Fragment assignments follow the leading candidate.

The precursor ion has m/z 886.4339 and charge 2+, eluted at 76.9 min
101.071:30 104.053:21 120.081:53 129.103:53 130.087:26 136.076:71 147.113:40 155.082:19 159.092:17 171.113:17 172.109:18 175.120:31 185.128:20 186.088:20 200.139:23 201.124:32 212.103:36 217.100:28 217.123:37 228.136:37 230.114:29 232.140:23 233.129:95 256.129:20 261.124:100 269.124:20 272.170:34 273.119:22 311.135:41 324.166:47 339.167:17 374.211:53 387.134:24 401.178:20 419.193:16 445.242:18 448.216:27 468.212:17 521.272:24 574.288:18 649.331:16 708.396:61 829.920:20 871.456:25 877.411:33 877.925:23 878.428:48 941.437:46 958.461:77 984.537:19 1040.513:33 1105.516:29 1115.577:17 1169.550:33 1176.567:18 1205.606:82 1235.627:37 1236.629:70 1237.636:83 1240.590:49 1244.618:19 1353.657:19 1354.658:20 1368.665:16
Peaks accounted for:
y1 +K 147.113
y6 708.396
y7 +Y 871.456
y8 +L 984.537
y9 +M 1115.577
y10 +E 1244.618
b3 +GGP 212.103
b4 +G 269.124
y1-18 129.103
y1-17 130.087
y11-18 1354.658
precursor-18(2+) 877.411
precursor-17(2+) 877.925
immonium Q 101.071
immonium M 104.053
immonium Y 136.076
Suggested sequence: GGPGMQEMLYPTSYIK 90%
Formula: C79H122N18O24S2
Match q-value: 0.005
Order not shown by the fragments: G1-P3, M5-Q6, P11-I15

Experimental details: Digested with trypsin. Fragmentation: HCD.